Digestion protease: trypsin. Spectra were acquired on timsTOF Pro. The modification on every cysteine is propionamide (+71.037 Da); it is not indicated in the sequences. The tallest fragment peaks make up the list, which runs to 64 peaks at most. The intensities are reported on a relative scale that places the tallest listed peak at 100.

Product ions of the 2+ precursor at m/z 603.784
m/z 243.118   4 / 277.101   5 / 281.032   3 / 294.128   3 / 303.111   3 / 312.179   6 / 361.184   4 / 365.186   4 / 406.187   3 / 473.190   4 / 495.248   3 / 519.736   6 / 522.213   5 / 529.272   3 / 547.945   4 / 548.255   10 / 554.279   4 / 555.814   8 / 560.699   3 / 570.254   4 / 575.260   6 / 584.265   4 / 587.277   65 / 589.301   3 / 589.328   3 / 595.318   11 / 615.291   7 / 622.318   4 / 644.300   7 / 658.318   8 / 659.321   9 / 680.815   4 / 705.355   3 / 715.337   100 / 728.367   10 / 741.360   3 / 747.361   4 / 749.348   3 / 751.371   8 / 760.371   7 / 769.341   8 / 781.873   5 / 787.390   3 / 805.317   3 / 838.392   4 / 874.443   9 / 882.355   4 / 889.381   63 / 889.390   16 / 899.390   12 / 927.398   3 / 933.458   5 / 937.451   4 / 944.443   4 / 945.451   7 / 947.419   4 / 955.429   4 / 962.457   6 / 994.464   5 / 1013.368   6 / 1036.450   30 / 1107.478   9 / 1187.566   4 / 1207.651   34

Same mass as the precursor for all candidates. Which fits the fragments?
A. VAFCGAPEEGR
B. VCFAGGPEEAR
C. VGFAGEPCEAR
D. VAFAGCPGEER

The answer is A.

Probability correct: 0.99
Peak annotations:
715.337 → y7
587.277 → y5
889.381 → y8
1036.450 → y9
1107.478 → y10
658.318 → y6
361.184 → y3
570.254 → y5-NH3
303.111 → internal-CGA